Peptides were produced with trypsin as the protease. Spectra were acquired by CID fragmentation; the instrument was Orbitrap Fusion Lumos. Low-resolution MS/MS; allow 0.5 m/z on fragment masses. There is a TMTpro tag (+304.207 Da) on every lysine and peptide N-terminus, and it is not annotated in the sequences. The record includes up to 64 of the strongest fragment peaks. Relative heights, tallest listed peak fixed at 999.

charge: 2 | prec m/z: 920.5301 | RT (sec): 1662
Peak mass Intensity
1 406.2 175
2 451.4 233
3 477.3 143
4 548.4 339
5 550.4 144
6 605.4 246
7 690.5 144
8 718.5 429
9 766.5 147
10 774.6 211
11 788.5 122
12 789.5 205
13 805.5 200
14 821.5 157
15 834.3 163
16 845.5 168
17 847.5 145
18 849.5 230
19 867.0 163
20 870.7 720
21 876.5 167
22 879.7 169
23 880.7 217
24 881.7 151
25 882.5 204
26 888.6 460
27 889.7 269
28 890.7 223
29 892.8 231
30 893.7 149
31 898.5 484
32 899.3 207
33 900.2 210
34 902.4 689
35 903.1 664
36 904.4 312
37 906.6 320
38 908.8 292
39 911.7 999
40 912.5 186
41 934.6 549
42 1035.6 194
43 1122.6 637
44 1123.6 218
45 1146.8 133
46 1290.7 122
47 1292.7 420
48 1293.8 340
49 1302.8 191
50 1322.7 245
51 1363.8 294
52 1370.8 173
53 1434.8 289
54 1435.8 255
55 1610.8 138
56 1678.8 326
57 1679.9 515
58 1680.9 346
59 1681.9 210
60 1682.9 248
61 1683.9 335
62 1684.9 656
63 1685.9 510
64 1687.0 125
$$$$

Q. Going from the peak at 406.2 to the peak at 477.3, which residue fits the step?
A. Here the gap is 71.1, a match for alanine (A) with its residue mass of 71.0.

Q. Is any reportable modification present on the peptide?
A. None to report.

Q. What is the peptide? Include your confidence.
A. TAAGISTPAPVAGLGPR
Certainty: 99%
Other possibilities: n/a

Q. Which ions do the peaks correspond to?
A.
- 406.2: b1+
- 477.3: b2+
- 548.4: b3+
- 605.4: b4+
- 690.5: a5+
- 718.5: b5+
- 766.5: y8+
- 805.5: b6+
- 888.6: b7-H2O+
- 889.7: b7-H2O+ isotope
- 906.6: b7+
- 911.7: prec-H2O++
- 934.6: y10+
- 1035.6: y11+
- 1122.6: y12+
- 1123.6: y12+ isotope
- 1292.7: y14+
- 1293.8: y14+ isotope
- 1363.8: y15+
- 1370.8: a13+
- 1434.8: y16+
- 1435.8: y16+ isotope

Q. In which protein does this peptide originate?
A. Protein FAM8A1 (FAM8A1, Q9UBU6), residues 189 to 205.

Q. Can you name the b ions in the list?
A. b1, b2, b3, b4, b5, b6 and b7.

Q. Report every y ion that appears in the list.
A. y8, y10, y11, y12, y14, y15 and y16.